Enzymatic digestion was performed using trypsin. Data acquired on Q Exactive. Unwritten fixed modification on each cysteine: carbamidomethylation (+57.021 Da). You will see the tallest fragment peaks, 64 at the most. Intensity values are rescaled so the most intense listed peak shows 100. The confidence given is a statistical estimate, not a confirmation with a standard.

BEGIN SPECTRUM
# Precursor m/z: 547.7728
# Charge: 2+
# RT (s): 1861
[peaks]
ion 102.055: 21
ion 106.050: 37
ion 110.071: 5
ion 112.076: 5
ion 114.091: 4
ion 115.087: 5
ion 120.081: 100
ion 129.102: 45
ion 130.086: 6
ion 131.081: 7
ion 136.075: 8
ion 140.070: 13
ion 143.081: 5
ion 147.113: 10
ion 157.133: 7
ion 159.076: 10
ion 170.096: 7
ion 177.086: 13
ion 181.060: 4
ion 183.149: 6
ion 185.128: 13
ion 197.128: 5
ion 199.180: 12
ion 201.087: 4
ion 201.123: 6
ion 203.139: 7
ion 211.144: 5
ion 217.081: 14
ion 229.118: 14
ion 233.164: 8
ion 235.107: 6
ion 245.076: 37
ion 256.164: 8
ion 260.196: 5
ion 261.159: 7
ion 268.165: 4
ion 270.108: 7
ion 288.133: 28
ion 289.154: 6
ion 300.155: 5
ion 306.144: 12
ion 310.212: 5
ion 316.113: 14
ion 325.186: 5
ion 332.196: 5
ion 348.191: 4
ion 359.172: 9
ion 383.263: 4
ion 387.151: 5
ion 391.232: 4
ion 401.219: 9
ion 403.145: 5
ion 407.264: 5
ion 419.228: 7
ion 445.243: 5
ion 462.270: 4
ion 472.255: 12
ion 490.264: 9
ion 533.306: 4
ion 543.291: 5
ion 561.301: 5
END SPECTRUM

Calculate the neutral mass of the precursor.
1093.531 Da, i.e. (m/z − 1.00728) × 2.

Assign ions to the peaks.
y1 106.050
y2 177.086
b2 159.076
b3 306.144
b4 419.228
b5 490.264
b6 561.301
y4-18 403.145
b3-18 288.133
b4-18 401.219
b5-18 472.255
b6-18 543.291
a2 131.081
a4 391.232
a5 462.270
a6 533.306
int. LAA 256.164
int. AID 300.155
int. DEA 316.113
int. FLA 332.196
int. SFL 348.191
imm E 102.055
imm F 120.081

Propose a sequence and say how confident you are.
ASFLAAIDEAS, probability 99%

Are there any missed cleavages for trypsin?
None present.